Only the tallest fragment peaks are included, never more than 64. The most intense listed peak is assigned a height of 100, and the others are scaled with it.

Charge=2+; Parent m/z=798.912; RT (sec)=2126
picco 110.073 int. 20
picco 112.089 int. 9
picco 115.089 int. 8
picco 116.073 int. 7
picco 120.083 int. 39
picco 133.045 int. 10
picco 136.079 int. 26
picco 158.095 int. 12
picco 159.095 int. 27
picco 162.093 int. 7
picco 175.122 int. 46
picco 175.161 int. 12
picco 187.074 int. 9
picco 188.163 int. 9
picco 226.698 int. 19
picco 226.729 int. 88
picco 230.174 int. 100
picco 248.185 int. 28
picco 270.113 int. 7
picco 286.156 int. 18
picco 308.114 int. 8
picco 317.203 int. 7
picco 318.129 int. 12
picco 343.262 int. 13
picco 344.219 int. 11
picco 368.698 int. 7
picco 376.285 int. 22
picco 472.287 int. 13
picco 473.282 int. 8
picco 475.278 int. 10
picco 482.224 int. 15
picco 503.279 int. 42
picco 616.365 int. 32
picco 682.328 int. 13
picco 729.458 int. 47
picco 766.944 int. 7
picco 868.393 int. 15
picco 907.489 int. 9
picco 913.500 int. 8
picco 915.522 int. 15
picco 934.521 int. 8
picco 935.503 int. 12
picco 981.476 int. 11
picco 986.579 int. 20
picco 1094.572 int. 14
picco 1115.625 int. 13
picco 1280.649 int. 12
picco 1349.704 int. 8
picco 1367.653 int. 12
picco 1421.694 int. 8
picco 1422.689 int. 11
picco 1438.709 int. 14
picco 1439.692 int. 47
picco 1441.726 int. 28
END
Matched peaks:
mz,ion
175.122,y_1
482.224,y_3
682.328,y_5
868.393,y_6
981.476,y_7
1094.572,y_8
1280.649,y_10
317.203,b_1
503.279,b_3
616.365,b_4
729.458,b_5
915.522,b_6
986.579,b_7
1115.625,b_8
1422.689,b_10
158.095,y_1-NH3
318.129,y_2-NH3
475.278,a_3
112.089,imm R-NH3
120.083,imm F
133.045,imm C(cam)
159.095,imm W
230.174,whole tag
Top hit: (tmt)-SGEILWAEFC(cam)R, near certain, 99%
Modifications: a TMT 6/10/11-plex tag on the N-terminus and carbamidomethylation on C10; Elemental formula: C69[13C]4H110N17[15N]O20S; Calculated monoisotopic mass: 1595.7969 Da; Explained intensity: 51%; Backbone bonds with an ion: 8 of 10; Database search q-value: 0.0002

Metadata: Organism of origin: Arabidopsis thaliana. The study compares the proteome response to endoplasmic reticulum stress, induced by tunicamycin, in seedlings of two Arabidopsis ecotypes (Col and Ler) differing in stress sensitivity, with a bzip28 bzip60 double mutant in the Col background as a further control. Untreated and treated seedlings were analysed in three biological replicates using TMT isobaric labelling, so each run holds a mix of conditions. Enzyme used for proteolysis: trypsin. Spectra were acquired by HCD fragmentation; the instrument was Q Exactive.